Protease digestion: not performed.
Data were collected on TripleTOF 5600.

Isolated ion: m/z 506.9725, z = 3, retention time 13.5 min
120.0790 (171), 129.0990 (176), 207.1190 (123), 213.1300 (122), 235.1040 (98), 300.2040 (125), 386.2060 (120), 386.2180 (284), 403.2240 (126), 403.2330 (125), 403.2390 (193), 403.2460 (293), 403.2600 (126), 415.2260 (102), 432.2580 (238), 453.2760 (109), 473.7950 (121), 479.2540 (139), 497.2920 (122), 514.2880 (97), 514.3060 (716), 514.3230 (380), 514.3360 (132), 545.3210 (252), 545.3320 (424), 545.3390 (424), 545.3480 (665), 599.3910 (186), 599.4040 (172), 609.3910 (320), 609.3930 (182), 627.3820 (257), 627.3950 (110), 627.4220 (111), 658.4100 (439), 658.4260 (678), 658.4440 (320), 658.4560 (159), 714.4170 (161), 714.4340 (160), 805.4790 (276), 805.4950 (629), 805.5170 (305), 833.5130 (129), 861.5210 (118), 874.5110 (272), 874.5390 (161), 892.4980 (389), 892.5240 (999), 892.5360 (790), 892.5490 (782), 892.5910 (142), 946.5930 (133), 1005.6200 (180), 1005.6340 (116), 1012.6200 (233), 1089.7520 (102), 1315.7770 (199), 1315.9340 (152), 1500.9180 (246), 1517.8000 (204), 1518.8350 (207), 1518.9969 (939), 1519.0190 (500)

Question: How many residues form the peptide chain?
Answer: The peptide is 13 residues long.

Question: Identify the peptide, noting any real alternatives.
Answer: RTQKLSFIIRTVG (prob. 99%)

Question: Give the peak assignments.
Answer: 120.0790 = immonium F, 386.2180 = b3, 403.2460 = y7 2+, 415.2260 = y4-NH3, 432.2580 = y4, 497.2920 = b4-NH3, 514.3060 = b4, 545.3390 = y5, 599.4040 = a5, 609.3910 = b5-H2O, 627.3950 = b5, 658.4260 = y6, 714.4340 = b6, 805.4950 = y7, 833.5130 = a7, 861.5210 = b7, 874.5110 = y8-H2O, 892.5240 = y8, 1005.6200 = y9

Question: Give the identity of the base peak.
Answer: m/z 892.5240: y8, the last 8 residues (SFIIRTVG), charge 1+.

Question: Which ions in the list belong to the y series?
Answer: y4, y5, y6, y7, y8 and y9.